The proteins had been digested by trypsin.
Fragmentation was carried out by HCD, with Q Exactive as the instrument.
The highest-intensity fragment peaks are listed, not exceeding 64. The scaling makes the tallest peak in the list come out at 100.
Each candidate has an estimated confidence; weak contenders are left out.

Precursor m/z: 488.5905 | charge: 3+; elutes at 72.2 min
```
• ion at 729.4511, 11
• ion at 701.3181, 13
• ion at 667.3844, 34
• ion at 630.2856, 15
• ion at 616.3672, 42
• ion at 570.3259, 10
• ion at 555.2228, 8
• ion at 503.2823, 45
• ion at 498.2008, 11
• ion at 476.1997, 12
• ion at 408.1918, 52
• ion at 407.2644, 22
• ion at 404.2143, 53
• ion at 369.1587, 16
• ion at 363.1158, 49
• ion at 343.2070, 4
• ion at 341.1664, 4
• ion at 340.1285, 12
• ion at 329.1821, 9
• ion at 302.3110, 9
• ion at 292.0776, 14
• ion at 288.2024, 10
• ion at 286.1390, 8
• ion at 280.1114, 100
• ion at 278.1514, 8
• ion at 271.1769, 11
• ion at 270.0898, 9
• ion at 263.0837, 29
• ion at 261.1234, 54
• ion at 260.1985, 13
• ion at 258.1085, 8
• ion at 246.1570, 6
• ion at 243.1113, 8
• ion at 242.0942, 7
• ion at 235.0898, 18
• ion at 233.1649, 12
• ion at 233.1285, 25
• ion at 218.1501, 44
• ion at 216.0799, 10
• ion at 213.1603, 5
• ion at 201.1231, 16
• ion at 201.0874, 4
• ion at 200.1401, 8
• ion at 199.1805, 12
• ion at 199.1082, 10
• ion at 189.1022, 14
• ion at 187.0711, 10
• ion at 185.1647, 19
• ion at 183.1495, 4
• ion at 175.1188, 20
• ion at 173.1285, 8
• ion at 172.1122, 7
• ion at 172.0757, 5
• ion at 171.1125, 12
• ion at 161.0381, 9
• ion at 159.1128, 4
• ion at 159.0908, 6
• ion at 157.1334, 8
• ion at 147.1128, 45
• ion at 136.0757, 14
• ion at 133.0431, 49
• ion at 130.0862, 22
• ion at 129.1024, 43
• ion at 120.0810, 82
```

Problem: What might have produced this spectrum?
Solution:
- C[+57.0215]MALSTAILVGEAK	0.99

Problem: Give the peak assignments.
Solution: y4 = 404.2143, b3 = 363.1158, a1 = 133.0431, y5 = 503.2823, y1 = 147.1128, y2 = 218.1501, y1-H2O = 129.1024, y6 = 616.3672, y1-NH3 = 130.0862, y2-NH3 = 201.1231, b2 = 292.0776, b4 = 476.1997, y7 = 729.4511, y3-H2O = 329.1821, internal-VGE = 286.1390, internal-GEA = 258.1085, y2-H2O = 200.1401

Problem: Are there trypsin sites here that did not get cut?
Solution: There are none.

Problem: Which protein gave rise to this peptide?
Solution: Methylmalonate-semialdehyde/malonate-semialdehyde dehydrogenase [acylating], mitochondrial (Aldh6a1, Q9EQ20), residues 317 to 330.